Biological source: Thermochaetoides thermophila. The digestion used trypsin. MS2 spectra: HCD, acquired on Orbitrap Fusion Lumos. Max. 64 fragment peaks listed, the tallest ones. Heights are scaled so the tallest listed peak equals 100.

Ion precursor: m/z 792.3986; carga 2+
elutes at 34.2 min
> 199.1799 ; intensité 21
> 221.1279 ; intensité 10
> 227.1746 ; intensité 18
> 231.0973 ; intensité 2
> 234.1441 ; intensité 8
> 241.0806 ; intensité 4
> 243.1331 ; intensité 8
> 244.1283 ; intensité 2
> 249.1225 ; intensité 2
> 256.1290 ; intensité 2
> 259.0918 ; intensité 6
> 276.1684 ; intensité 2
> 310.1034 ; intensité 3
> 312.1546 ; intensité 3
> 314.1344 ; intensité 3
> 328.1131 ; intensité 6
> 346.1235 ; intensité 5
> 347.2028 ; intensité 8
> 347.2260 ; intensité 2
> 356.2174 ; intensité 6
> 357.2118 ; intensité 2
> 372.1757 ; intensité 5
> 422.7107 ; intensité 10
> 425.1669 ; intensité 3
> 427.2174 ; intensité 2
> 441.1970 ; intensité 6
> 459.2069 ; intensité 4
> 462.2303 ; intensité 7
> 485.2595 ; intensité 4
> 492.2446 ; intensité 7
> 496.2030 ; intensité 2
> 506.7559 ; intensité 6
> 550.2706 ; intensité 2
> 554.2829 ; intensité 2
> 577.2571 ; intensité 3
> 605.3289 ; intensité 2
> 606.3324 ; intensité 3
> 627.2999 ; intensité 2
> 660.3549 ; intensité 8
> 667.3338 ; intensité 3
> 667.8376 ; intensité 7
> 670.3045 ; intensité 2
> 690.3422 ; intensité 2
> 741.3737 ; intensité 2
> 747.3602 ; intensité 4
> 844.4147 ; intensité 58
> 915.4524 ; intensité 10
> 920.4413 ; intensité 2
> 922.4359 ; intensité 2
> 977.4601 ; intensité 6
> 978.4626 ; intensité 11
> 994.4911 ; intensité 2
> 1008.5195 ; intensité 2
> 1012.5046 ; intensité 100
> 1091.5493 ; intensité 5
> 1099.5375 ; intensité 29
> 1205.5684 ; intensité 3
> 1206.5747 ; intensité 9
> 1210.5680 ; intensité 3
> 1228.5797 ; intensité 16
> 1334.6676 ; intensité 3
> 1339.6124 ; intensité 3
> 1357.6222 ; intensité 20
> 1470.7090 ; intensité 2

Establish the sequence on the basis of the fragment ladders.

The neutral mass of the precursor (m/z 792.3986, 2+) is 1582.783 Da.

y-ion ladder, read starting at the C-terminus, from H2O plus a proton (19.018):
y2 276.1684: +257.1506 = a gap that could be E + K, or R + T
y3 347.2028: +71.0344 = A
y4 462.2303: +115.0275 = D
y5 577.2571: +115.0268 = D
y6 690.3422: +113.0851 = L/I
y7 747.3602: +57.0180 = G
y8 844.4147: +97.0545 = P
y9 915.4524: +71.0377 = A
y10 1012.5046: +97.0522 = P
y11 1099.5375: +87.0329 = S
y12 1228.5797: +129.0422 = E
y13 1357.6222: +129.0425 = E
y14 1470.7090: +113.0868 = L/I
MH+ - last y ion: 113.08 = L/I

b ladder, starting at 1.007 for a proton, read from the N-terminus:
b2 227.1746: +226.1673 = perhaps L/I + L/I
b3 356.2174: +129.0428 = E
b4 485.2595: +129.0421 = E

Putting the steps together: LLEESPAPGLDDA<gap 257.1506>. This is not a full sequence. Mass does not tell L from I, so L stands for either.

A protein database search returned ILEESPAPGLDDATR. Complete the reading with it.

257.1506 Da is TR, whose residues add up to 257.149.
Its calculated mass is 1582.784 Da, and the precursor gives 1582.783.

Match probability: 99%
Annotation:
199.1799 → a2
227.1746 → b2
231.0973 → int(EE-CO)
241.0806 → int(EE-H2O)
243.1331 → int(LE)
256.1290 → int(SPA)
259.0918 → int(EE)
276.1684 → y2
314.1344 → int(ESP)
328.1131 → int(EES-H2O)
346.1235 → int(EES)
347.2028 → y3
356.2174 → b3
372.1757 → int(LEE)
422.7107 → y8++
459.2069 → int(LEES)
462.2303 → y4
485.2595 → b4
506.7559 → y10++
550.2706 → y11++
554.2829 → b5-H2O
577.2571 → y5
670.3045 → y13-H2O++
690.3422 → y6
747.3602 → y7
844.4147 → y8
915.4524 → y9
994.4911 → y10-H2O
1012.5046 → y10
1099.5375 → y11
1210.5680 → y12-H2O
1228.5797 → y12
1339.6124 → y13-H2O
1357.6222 → y13
1470.7090 → y14